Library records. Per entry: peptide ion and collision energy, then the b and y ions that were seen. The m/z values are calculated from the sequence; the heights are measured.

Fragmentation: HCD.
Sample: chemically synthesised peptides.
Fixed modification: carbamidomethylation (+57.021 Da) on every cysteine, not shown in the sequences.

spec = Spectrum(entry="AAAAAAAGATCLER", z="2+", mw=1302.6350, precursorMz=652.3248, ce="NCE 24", msms=[(143.081, 13, "b2"), (175.119, 69, "y1"), (214.119, 37, "b3"), (285.156, 38, "b4"), (304.162, 86, "y2"), (356.193, 59, "b5"), (427.230, 57, "b6"), (498.267, 33, "b7"), (616.806, 24, "y13 2+"), (626.326, 22, "b9"), (678.324, 36, "y5"), (749.361, 32, "y6"), (806.383, 100, "y7"), (877.420, 78, "y8"), (948.457, 71, "y9"), (1000.488, 47, "b12"), (1019.494, 39, "y10")])

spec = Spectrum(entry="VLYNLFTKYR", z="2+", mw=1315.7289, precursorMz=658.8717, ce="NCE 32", msms=[(175.119, 13, "y1"), (213.160, 54, "b2"), (338.182, 11, "y2"), (357.700, 1, "y5 2+"), (376.223, 9, "b3"), (414.242, 7, "y6 2+"), (466.277, 10, "y3"), (471.264, 19, "y7 2+"), (490.266, 7, "b4"), (552.795, 60, "y8 2+"), (567.325, 34, "y4"), (603.350, 4, "b5"), (609.338, 33, "y9 2+"), (714.393, 79, "y5"), (827.477, 40, "y6"), (941.520, 69, "y7"), (1104.584, 100, "y8"), (1142.625, 1, "b9"), (1217.668, 8, "y9")])

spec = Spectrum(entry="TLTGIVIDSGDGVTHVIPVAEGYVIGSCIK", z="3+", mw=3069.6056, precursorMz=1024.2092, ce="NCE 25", msms=[(147.113, 3, "y1"), (215.139, 24, "b2"), (260.197, 1, "y2"), (316.187, 11, "b3"), (373.208, 19, "b4"), (420.228, 3, "y3"), (486.292, 30, "b5"), (507.260, 7, "y4"), (564.281, 14, "y5"), (585.361, 25, "b6"), (677.365, 11, "y6"), (696.863, 40, "y13 2+"), (698.445, 9, "b7"), (733.878, 5, "b15 2+"), (753.405, 3, "y14 2+"), (776.433, 7, "y7"), (783.412, 18, "b16 2+"), (813.472, 4, "b8"), (839.954, 14, "b17 2+"), (871.469, 3, "y16 2+"), (888.481, 2, "b18 2+"), (900.504, 3, "b9"), (921.993, 3, "y17 2+"), (938.015, 2, "b19 2+"), (939.497, 5, "y8"), (957.525, 1, "b10"), (971.527, 1, "y18 2+"), (973.533, 2, "b20 2+"), (996.518, 11, "y9"), (1000.038, 11, "y19 2+"), (1038.055, 1, "b21 2+"), (1057.551, 3, "y20 2+"), (1066.565, 2, "b22 2+"), (1072.552, 1, "b11"), (1086.062, 14, "y21 2+"), (1125.561, 9, "y10"), (1129.573, 25, "b12"), (1129.578, 25, "y22 2+"), (1148.097, 2, "b23 2+"), (1187.091, 57, "y23 2+"), (1196.598, 10, "y11"), (1228.642, 1, "b13"), (1243.633, 83, "y24 2+"), (1254.173, 1, "b25 2+"), (1282.684, 1, "b26 2+"), (1293.168, 100, "y25 2+"), (1295.666, 3, "y12"), (1349.710, 10, "y26 2+"), (1378.220, 22, "y27 2+"), (1392.719, 68, "y13"), (1428.744, 33, "y28 2+"), (1466.749, 1, "b15"), (1505.803, 7, "y14"), (1565.817, 2, "b16"), (1604.872, 2, "y15"), (1678.901, 15, "b17"), (1741.931, 1, "y16"), (1842.978, 1, "y17")])

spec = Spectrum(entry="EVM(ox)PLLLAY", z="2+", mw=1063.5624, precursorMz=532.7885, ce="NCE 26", msms=[(182.081, 100, "y1"), (229.118, 5, "b2"), (253.118, 35, "y2"), (376.154, 7, "b3"), (586.291, 6, "b5"), (699.375, 28, "b6"), (812.459, 34, "b7"), (883.496, 31, "b8")])

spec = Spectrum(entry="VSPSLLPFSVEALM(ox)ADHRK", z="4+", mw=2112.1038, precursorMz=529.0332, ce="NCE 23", msms=[(187.108, 17, "b2"), (220.640, 1, "y3 2+"), (371.193, 1, "b4"), (387.190, 2, "y6 2+"), (395.873, 5, "y10 3+"), (424.884, 3, "y11 3+"), (440.273, 2, "y3"), (443.732, 3, "y7 2+"), (479.250, 9, "y8 2+"), (484.277, 26, "b5"), (506.257, 100, "y13 3+"), (543.772, 28, "y9 2+"), (543.952, 3, "y14 3+"), (593.306, 17, "y10 2+"), (597.361, 29, "b6"), (626.337, 2, "y5"), (636.822, 51, "y11 2+"), (643.008, 43, "y17 3+"), (672.019, 6, "y18 3+"), (694.413, 5, "b7"), (710.356, 21, "y12 2+"), (758.882, 81, "y13 2+"), (815.424, 4, "y14 2+"), (841.482, 3, "b8"), (871.967, 4, "y15 2+"), (915.483, 3, "y16 2+"), (928.514, 2, "b9"), (957.493, 5, "y8")])

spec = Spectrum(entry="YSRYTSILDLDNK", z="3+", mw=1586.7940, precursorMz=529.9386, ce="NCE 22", msms=[(261.156, 11, "y2"), (302.650, 2, "y5 2+"), (359.193, 36, "y6 2+"), (376.183, 11, "y3"), (379.677, 8, "b6 2+"), (415.735, 11, "y7 2+"), (436.219, 24, "b7 2+"), (489.267, 22, "y4"), (492.761, 15, "b8 2+"), (550.275, 11, "b9 2+"), (604.294, 100, "y5"), (671.315, 5, "b5"), (712.873, 6, "y12 2+"), (717.378, 98, "y6"), (758.347, 43, "b6"), (830.462, 7, "y7"), (871.431, 66, "b7"), (917.494, 6, "y8"), (984.515, 4, "b8")])

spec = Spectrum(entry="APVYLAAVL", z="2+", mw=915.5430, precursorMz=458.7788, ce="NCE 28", msms=[(132.102, 100, "y1"), (231.170, 21, "y2"), (268.166, 8, "b3"), (544.313, 34, "b5"), (615.350, 73, "b6"), (686.387, 74, "b7"), (785.456, 14, "b8")])

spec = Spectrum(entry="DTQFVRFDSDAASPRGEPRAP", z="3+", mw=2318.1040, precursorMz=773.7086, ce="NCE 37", msms=[(116.071, 23, "y1"), (187.108, 10, "y2"), (217.082, 6, "b2"), (343.209, 12, "y3"), (345.140, 13, "b3"), (440.262, 100, "y4"), (483.759, 3, "y9 2+"), (492.209, 11, "b4"), (519.278, 2, "y10 2+"), (554.797, 95, "y11 2+"), (612.310, 2, "y12 2+"), (626.326, 12, "y6"), (641.789, 2, "b11 2+"), (655.826, 28, "y13 2+"), (713.339, 7, "y14 2+"), (747.378, 5, "b6"), (786.874, 19, "y15 2+"), (875.911, 4, "b16 2+"), (894.447, 5, "b7"), (940.432, 34, "b17 2+"), (988.958, 3, "b18 2+"), (1009.474, 18, "b8"), (1096.506, 12, "b9"), (1211.533, 42, "b10"), (1282.570, 5, "b11"), (1353.607, 4, "b12"), (1440.639, 3, "b13")])

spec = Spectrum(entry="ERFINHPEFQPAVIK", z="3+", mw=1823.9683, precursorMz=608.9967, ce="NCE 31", msms=[(147.113, 38, "y1"), (260.197, 31, "y2"), (359.265, 6, "y3"), (399.206, 17, "b6 2+"), (512.254, 18, "b8 2+"), (514.792, 74, "y9 2+"), (527.355, 24, "y5"), (546.303, 5, "b4"), (585.788, 19, "b9 2+"), (649.817, 100, "b10 2+"), (655.414, 2, "y6"), (660.346, 43, "b5"), (698.344, 16, "b11 2+"), (733.862, 76, "b12 2+"), (770.420, 20, "y13 2+"), (783.397, 37, "b13 2+"), (797.405, 83, "b6"), (802.482, 30, "y7"), (839.939, 5, "b14 2+"), (931.525, 13, "y8"), (1023.501, 2, "b8"), (1028.578, 24, "y9"), (1298.628, 7, "b10")])

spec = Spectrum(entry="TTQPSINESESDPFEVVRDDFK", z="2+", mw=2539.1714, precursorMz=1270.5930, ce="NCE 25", msms=[(294.181, 48, "y2"), (331.161, 3, "b3"), (409.208, 10, "y3"), (628.330, 9, "b6"), (680.336, 7, "y5"), (742.373, 3, "b7"), (779.405, 6, "y6"), (871.416, 5, "b8"), (878.473, 6, "y7"), (956.932, 3, "y16 2+"), (958.448, 3, "b9"), (1087.490, 5, "b10"), (1105.516, 95, "y19 2+"), (1124.006, 27, "b20 2+"), (1169.545, 8, "y20 2+"), (1174.522, 3, "b11"), (1197.540, 9, "b21 2+"), (1251.637, 100, "y10"), (1289.549, 55, "b12"), (1453.696, 7, "y12"), (1669.770, 8, "y14"), (1912.856, 5, "y16")])

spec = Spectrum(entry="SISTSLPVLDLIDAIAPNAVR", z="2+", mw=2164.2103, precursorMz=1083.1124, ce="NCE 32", msms=[(175.119, 13, "y1"), (201.123, 20, "b2"), (274.187, 3, "y2"), (288.155, 10, "b3"), (345.224, 4, "y3"), (389.203, 5, "b4"), (476.235, 7, "b5"), (556.320, 52, "y5"), (589.319, 3, "b6"), (627.357, 55, "y6"), (686.372, 1, "b7"), (740.430, 15, "y14 2+"), (740.441, 15, "y7"), (785.440, 1, "b8"), (788.956, 2, "y15 2+"), (811.478, 43, "y8"), (845.499, 1, "y16 2+"), (926.505, 32, "y9"), (1013.551, 1, "b10"), (1039.589, 20, "y10"), (1039.596, 20, "y20 2+"), (1126.635, 1, "b11"), (1152.674, 20, "y11"), (1267.700, 22, "y12"), (1354.746, 2, "b13"), (1380.785, 17, "y13"), (1425.784, 1, "b14"), (1479.853, 5, "y14"), (1576.906, 100, "y15"), (1689.990, 5, "y16"), (1777.022, 3, "y17"), (1965.102, 1, "y19")])

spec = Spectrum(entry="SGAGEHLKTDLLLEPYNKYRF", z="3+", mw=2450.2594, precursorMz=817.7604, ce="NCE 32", msms=[(145.061, 12, "b2"), (166.086, 22, "y1"), (216.098, 8, "b3"), (485.251, 14, "y3"), (494.256, 57, "y7 2+"), (498.741, 10, "b10 2+"), (539.221, 13, "b6"), (555.283, 24, "b11 2+"), (611.825, 11, "b12 2+"), (652.305, 21, "b7"), (727.389, 17, "y5"), (728.403, 12, "y11 2+"), (890.452, 11, "y6"), (987.505, 100, "y7"), (996.474, 17, "b10"), (1109.559, 17, "b11"), (1116.547, 33, "y8"), (1222.643, 13, "b12"), (1229.631, 21, "y9"), (1342.715, 10, "y10")])

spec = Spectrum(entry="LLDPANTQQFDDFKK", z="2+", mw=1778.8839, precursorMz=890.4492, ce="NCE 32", msms=[(147.113, 10, "y1"), (227.175, 17, "b2"), (275.208, 9, "y2"), (342.202, 18, "b3"), (422.276, 16, "y3"), (439.255, 1, "b4"), (510.292, 3, "b5"), (537.303, 13, "y4"), (578.785, 2, "y9 2+"), (624.335, 3, "b6"), (635.807, 6, "y10 2+"), (652.330, 9, "y5"), (671.325, 7, "y11 2+"), (719.852, 100, "y12 2+"), (725.383, 3, "b7"), (777.365, 18, "y13 2+"), (799.398, 17, "y6"), (833.907, 2, "y14 2+"), (853.441, 2, "b8"), (927.457, 13, "y7"), (981.500, 1, "b9"), (1055.516, 12, "y8"), (1156.563, 23, "y9"), (1270.606, 23, "y10"), (1341.643, 12, "y11"), (1358.622, 1, "b12"), (1438.696, 31, "y12"), (1553.723, 10, "y13")])

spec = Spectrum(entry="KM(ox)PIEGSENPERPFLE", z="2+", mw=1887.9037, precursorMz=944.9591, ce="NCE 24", msms=[(261.145, 3, "y2"), (276.138, 100, "b2"), (486.274, 12, "b4"), (505.266, 35, "y4"), (615.317, 19, "b5"), (661.367, 14, "y5"), (692.830, 8, "b12 2+"), (758.868, 2, "y13 2+"), (759.371, 3, "b7"), (807.394, 96, "y14 2+"), (814.891, 9, "b14 2+"), (871.433, 46, "b15 2+"), (880.912, 78, "y15 2+"), (887.462, 40, "y7"), (1001.505, 22, "y8"), (1002.456, 17, "b9"), (1130.548, 7, "y9"), (1217.580, 6, "y10"), (1228.551, 3, "b11"), (1274.601, 31, "y11"), (1384.653, 6, "b12"), (1403.644, 14, "y12"), (1613.781, 8, "y14")])